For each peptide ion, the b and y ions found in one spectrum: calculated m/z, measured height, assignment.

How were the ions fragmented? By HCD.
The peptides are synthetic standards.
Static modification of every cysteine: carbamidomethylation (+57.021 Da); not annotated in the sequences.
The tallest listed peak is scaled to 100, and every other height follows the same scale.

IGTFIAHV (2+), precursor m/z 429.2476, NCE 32
(118.086 3%) (y1); (171.113 25%) (b2); (255.145 100%) (y2); (272.160 4%) (b3); (293.671 3%) (y5^2); (326.182 51%) (y3); (344.195 2%) (y6^2); (419.229 6%) (b4); (439.266 28%) (y4); (586.335 22%) (y5)
(687.382 12%) (y6); (744.404 43%) (y7)

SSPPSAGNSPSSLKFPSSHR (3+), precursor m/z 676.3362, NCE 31
(175.071 5%) (b2); (175.119 14%) (y1); (292.151 5%) (y5^2); (365.685 8%) (y6^2); (429.733 8%) (y7^2); (486.242 5%) (y4); (583.295 100%) (y5); (621.833 16%) (y11^2); (665.349 5%) (y12^2); (722.371 5%) (y13^2)
(730.363 62%) (y6); (750.881 22%) (y14^2); (786.400 16%) (y15^2); (829.916 35%) (y16^2); (858.458 19%) (y7); (878.442 86%) (y17^2); (882.395 8%) (b10); (926.969 24%) (y18^2); (971.542 5%) (y8); (1242.659 8%) (y11)

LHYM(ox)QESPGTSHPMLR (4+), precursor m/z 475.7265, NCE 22
(251.150 4%) (b2); (258.652 2%) (y4^2); (332.508 25%) (y9^3); (345.157 4%) (b5^2); (361.519 3%) (y10^3); (409.679 14%) (b6^2); (414.214 3%) (b3); (449.732 9%) (y8^2); (453.195 16%) (b7^2); (498.258 100%) (y9^2)
(516.296 7%) (y4); (541.774 33%) (y10^2); (561.249 7%) (b4); (606.296 3%) (y11^2); (653.355 2%) (y5); (689.308 10%) (b5); (740.387 1%) (y6); (818.350 7%) (b6); (898.456 2%) (y8); (905.382 4%) (b7)

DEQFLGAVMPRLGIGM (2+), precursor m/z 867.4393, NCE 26
(207.080 3%) (y2); (245.077 11%) (b2); (320.164 2%) (y3); (373.135 49%) (b3); (377.185 2%) (y4); (490.269 2%) (y5); (520.204 53%) (b4); (633.288 33%) (b5); (646.370 3%) (y6); (681.375 1%) (y13^2)
(690.309 10%) (b6); (707.861 3%) (b13^2); (743.423 90%) (y7); (745.405 5%) (y14^2); (761.346 29%) (b7); (764.403 2%) (b14^2); (792.914 1%) (b15^2); (860.415 30%) (b8); (874.464 77%) (y8); (973.532 44%) (y9)
(991.455 12%) (b9); (1044.569 20%) (y10); (1101.591 100%) (y11); (1214.675 25%) (y12); (1244.609 1%) (b11); (1357.693 2%) (b12); (1361.743 8%) (y13)

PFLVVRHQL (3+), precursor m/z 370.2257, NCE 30
(132.102 11%) (y1); (245.128 35%) (b2); (356.729 9%) (b6^2); (358.213 15%) (b3); (376.232 20%) (y6^2); (425.258 11%) (b7^2); (432.774 15%) (y7^2); (457.281 4%) (b4); (489.288 7%) (b8^2); (506.309 14%) (y8^2)
(553.320 15%) (y4); (652.389 54%) (y5); (712.450 12%) (b6); (751.457 100%) (y6); (864.541 17%) (y7)

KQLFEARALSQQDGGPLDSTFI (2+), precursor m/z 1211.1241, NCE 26
(279.170 5%) (y2); (370.245 6%) (b3); (517.313 4%) (b4); (646.356 8%) (b5); (717.393 3%) (b6); (758.399 3%) (b13^2); (792.414 17%) (y7); (815.421 5%) (b15^2); (849.435 5%) (y8); (863.947 3%) (b16^2)
(873.494 7%) (b7); (906.457 22%) (y9); (920.489 30%) (b17^2); (978.003 100%) (b18^2); (1021.519 25%) (b19^2); (1057.615 23%) (b9); (1072.043 40%) (b20^2); (1144.647 6%) (b10); (1145.577 70%) (b21^2); (1147.077 7%) (y21^2)
(1149.542 8%) (y11); (1272.706 7%) (b11); (1364.633 4%) (y13); (1400.765 4%) (b12); (1515.791 12%) (b13)

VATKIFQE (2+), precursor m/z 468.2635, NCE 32
(148.060 64%) (y1); (171.113 91%) (b2); (272.160 6%) (b3); (400.255 11%) (b4); (423.187 30%) (y3); (513.340 21%) (b5); (536.271 9%) (y4); (660.408 19%) (b6); (664.366 22%) (y5); (765.414 100%) (y6)
(788.466 5%) (b7); (836.451 63%) (y7)